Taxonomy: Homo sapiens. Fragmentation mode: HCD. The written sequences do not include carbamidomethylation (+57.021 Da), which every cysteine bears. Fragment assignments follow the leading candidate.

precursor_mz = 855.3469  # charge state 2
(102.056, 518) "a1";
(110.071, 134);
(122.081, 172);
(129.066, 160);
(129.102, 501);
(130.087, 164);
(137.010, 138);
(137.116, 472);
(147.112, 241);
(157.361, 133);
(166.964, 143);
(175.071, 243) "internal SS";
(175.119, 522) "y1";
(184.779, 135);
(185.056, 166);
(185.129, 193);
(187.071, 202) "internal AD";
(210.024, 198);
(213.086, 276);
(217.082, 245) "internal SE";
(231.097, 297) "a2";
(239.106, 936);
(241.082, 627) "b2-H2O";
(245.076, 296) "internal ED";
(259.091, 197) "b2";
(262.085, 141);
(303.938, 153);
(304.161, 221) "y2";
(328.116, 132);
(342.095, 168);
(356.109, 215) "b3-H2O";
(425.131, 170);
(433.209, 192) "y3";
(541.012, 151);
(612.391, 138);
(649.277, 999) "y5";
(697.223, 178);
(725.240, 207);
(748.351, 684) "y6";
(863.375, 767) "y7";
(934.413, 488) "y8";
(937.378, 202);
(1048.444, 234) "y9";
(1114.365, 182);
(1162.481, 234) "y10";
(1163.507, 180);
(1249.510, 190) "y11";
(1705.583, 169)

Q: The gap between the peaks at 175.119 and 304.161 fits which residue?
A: Observed 129.042, residue mass 129.043, matched to glutamate (E).

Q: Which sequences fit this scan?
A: {"EEDSSNNADVSEEER": "confident"}

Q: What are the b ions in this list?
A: b2.

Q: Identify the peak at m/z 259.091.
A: The identity of the m/z 259.091 peak is b2: the first 2 residues (EE), charge 1+.

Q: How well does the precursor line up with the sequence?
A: Since the calculated m/z is 855.3403, the error works out to +7.7 ppm.